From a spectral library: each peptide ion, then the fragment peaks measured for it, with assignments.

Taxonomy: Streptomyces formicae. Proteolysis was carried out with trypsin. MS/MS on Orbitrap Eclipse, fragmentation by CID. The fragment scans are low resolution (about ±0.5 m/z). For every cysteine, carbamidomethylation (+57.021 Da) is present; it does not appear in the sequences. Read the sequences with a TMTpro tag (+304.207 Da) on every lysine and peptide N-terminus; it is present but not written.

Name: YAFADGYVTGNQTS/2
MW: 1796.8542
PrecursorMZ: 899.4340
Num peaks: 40
488.2 4 y5-H2O
506.2 5 y5
590.3 5 y6-NH3
607.3 34 y6
686.4 6 b3
706.4 15 y7
757.4 8 b4
778.1 5
787.4 5
796.5 43
837.9 6
838.4 14
839.1 4
847.0 100
847.8 5
853.6 4
860.2 4
864.6 20
867.6 30
868.5 5
872.5 12 b5
873.0 9
873.4 6
880.5 5
881.4 31
881.9 34
882.4 6
884.3 5
884.7 5
890.5 5 precursor-H2O^2
1041.4 6 y10
1092.6 33 b7
1112.5 6 y11
1191.6 81 b8
1192.6 8 b8+i
1292.7 29 b9
1293.7 4 b9+i
1330.6 7 y13
1349.7 7 b10
1463.7 13 b11
How sure: 0.99

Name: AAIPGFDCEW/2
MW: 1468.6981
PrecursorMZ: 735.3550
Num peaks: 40
376.2 3 b1
447.3 5 b2
451.3 4
452.3 2
559.4 2
560.4 100 b3
561.3 7 b3+i
587.8 3
609.2 4 y4
615.4 2
622.2 9
633.3 4
636.3 2
691.4 3
695.3 2
700.3 5
703.4 3
703.9 2
706.3 6
707.2 3
707.5 2
717.4 8
718.4 6
719.5 3
721.4 3
723.7 2
726.5 3 precursor-H2O^2
757.5 2
861.6 4 b6
910.4 96 y7
911.4 15 y7+i
929.3 4
929.9 11
930.5 14
976.5 2 b7
1023.4 4 y8
1046.5 2
1094.4 2 y9
1136.6 3 b8
1265.6 5 b9
How sure: 0.99

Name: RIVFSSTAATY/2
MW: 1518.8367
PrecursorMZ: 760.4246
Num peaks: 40
283.2 5 y2
548.3 8 b7^2
574.8 3
583.9 34 b8^2
605.3 3
619.4 89 b9^2
648.0 24
656.0 7
661.0 17 b10-H2O^2
670.0 100 b10^2
673.4 4 b3
678.9 5
703.9 5
708.1 13
710.8 4
725.6 4
729.3 3
734.2 13
734.8 5
736.2 4
738.4 7
739.5 4
742.4 10
742.9 3
748.7 3
751.4 28 precursor-H2O^2
751.9 6
820.6 3 b4
907.6 3 b5
1095.6 5 b7
1166.7 10 b8
1237.7 20 b9
1238.6 4 b9+i
1359.8 16
1360.7 7
1361.7 4
1362.7 9
1363.7 6
1364.7 8
1365.7 5
How sure: 0.99

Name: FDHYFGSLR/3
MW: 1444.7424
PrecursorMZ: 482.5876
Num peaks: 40
338.6 18
343.7 10
352.7 88 b3^2
353.2 19
420.2 13
422.2 12
425.2 16 b4-H2O^2
432.3 45 y4
433.3 34
434.2 80 b4^2
434.7 27
440.2 19 y7^2
441.9 9
445.4 11
446.2 22
447.6 17
450.3 14
451.3 26
459.1 12
467.4 11
468.2 8
470.9 14
471.3 9
471.7 9
473.2 11
473.8 33
474.3 14
476.7 72 precursor-H2O^3
507.8 19 b5^2
567.3 39 b2
579.3 100 y5
580.3 21 y5+i
600.8 9
601.3 13
609.8 13
682.4 12
704.4 35 b3
742.4 46 y6
743.4 15 y6+i
865.4 9
How sure: 0.98